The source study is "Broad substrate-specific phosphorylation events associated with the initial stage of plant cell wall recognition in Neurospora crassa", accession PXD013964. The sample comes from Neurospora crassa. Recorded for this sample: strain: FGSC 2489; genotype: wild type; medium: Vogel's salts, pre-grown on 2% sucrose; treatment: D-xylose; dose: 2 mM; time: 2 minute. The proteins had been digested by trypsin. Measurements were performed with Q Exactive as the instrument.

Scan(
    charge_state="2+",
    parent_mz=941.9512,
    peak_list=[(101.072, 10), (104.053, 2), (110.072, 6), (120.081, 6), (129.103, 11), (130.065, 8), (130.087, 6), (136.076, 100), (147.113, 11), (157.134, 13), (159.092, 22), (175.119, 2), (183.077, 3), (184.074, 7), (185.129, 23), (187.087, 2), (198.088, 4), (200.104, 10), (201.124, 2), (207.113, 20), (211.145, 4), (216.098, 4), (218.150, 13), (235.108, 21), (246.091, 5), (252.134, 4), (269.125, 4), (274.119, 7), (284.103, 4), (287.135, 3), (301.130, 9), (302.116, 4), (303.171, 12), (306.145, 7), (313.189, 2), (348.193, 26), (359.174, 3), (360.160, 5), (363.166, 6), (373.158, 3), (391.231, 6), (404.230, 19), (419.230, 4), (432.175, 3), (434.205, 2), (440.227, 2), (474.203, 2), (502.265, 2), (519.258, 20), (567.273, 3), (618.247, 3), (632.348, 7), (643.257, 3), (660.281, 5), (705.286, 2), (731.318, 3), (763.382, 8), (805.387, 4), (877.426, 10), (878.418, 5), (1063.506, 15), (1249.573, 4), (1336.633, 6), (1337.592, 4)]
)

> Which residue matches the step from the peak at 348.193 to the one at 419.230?
The difference is 71.037, which corresponds to alanine (A), residue mass 71.037.

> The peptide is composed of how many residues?
It contains 15 residues.

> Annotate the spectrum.
147.11,y(1)
218.15,y(2)
404.23,y(3)
519.26,y(4)
632.35,y(5)
763.38,y(6)
877.43,y(7)
1063.51,y(8)
185.13,b(2)
348.19,b(3)
419.23,b(4)
129.10,y(1)-H2O
130.09,y(1)-NH3
201.12,y(2)-NH3
157.13,a(2)
198.09,int QS-H2O
200.10,int AQ
207.11,int AY-CO
216.10,int QS
235.11,int AY
246.09,int NM
269.13,int AQS-H2O
274.12,int SW
287.14,int AQS
301.13,int WN
302.12,int DW
306.15,int AYA
359.17,int NMI
360.16,int MID
363.17,int YAQ
434.21,int AYAQ
474.20,int NMID
618.25,int WWNM
101.07,Imm-Q
104.05,Imm-M
136.08,Imm-Y
159.09,Imm-W

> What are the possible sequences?
1. LAYAQSWWNMIDWAK, almost certain

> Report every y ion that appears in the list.
y1, y2, y3, y4, y5, y6, y7 and y8.

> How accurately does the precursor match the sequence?
theoretical_mz=941.9509; error=+0.3 ppm.

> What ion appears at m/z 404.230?
m/z 404.230 is assigned as y(3), that is, the last 3 residues (WAK), charge 1+.

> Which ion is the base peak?
m/z 136.076 is due to Imm-Y, that is, the immonium ion of tyrosine.